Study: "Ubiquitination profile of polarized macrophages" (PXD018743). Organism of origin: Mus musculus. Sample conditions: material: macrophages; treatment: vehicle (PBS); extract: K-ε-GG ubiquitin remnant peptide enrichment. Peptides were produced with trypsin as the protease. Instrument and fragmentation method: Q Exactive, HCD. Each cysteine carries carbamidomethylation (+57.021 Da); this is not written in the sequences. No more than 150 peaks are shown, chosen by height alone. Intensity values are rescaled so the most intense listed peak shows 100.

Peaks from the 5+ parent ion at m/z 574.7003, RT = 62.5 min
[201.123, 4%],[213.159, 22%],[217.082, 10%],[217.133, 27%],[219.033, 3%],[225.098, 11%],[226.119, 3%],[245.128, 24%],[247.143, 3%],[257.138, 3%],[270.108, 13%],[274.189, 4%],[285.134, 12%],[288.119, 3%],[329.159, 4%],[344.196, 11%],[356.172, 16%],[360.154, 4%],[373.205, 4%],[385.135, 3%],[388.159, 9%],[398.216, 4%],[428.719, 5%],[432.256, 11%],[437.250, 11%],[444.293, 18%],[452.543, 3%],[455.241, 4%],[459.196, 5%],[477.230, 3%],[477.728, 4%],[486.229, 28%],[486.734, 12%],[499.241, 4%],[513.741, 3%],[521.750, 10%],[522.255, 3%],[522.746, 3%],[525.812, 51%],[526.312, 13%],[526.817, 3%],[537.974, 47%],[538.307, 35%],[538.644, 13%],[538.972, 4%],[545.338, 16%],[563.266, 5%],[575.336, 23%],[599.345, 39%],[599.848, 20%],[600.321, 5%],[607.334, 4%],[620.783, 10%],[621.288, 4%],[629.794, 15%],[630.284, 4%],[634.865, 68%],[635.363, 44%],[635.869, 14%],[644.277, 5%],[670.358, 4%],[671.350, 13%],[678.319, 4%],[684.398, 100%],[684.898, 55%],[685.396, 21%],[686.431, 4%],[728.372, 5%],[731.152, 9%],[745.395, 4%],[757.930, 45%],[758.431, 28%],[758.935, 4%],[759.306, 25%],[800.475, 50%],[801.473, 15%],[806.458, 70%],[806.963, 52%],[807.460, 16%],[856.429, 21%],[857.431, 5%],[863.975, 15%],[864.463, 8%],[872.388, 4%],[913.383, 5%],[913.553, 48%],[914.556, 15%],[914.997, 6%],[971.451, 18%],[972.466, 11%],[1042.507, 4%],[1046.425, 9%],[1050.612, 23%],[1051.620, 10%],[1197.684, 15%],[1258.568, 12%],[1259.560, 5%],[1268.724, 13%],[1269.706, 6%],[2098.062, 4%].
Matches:
1. VISHYAGQDATDPFVAFHINK[GG]GLVR: very high
Calculated monoisotopic mass: 2868.4671 Da; Explained intensity: 87%; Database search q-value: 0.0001; From protein: Acyl-CoA (8-3)-desaturase (Fads1, Q920L1); Species: Mus musculus; Precursor neutral mass: 2868.465 Da
Labelled peaks: 201.123 = int. IS, 213.159 = b(2), 217.082 = int. TD, 217.133 = int. PF-CO, 225.098 = int. SH, 245.128 = int. PF, 247.143 = int. FV, 257.138 = int. FH-CO, 270.108 = int. DAT-H2O, 274.189 = y(2), 285.134 = int. FH, 288.119 = int. DAT, 344.196 = int. PFV, 356.172 = int. AFH, 360.154 = int. DPF, 388.159 = int. SHY, 398.216 = int. FHI, 428.719 = b(8)²⁺, 437.250 = b(4), 444.293 = y(4), 455.241 = int. VAFH, 459.196 = int. SHYA, 477.230 = b(9)-H2O²⁺, 486.229 = b(9)²⁺, 486.734 = b(9)²⁺ iso1, 521.750 = b(10)²⁺, 522.255 = b(10)²⁺ iso1, 525.812 = y(8)²⁺, 526.312 = y(8)²⁺ iso1, 526.817 = y(8)²⁺ iso2, 537.974 = y(13)³⁺, 538.307 = y(13)³⁺ iso1, 538.644 = y(13)³⁺ iso2, 563.266 = b(11)-H2O²⁺, 599.345 = y(9)²⁺, 599.848 = y(9)²⁺ iso1, 600.321 = b(5), 607.334 = int. HINK[GG], 620.783 = b(12)-H2O²⁺, 621.288 = b(12)-H2O²⁺ iso1, 629.794 = b(12)²⁺, 634.865 = y(10)²⁺, 635.363 = y(10)²⁺ iso1, 635.869 = y(10)²⁺ iso2, 671.350 = b(6), 678.319 = b(13)²⁺, 684.398 = y(11)²⁺, 684.898 = y(11)²⁺ iso1, 685.396 = y(11)²⁺ iso2, 686.431 = y(5), 728.372 = b(7), 757.930 = y(12)²⁺, 758.431 = y(12)²⁺ iso1, 758.935 = y(12)²⁺ iso2, 800.475 = y(6), 801.473 = y(6) iso1, 806.458 = y(13)²⁺, 806.963 = y(13)²⁺ iso1, 807.460 = y(13)²⁺ iso2, 856.429 = b(8), 857.431 = b(8) iso1, 863.975 = y(14)²⁺, 913.553 = y(7), 914.556 = y(7) iso1, 971.451 = b(9), 1042.507 = b(10), 1050.612 = y(8), 1051.620 = y(8) iso1, 1197.684 = y(9), 1258.568 = b(12), 1268.724 = y(10)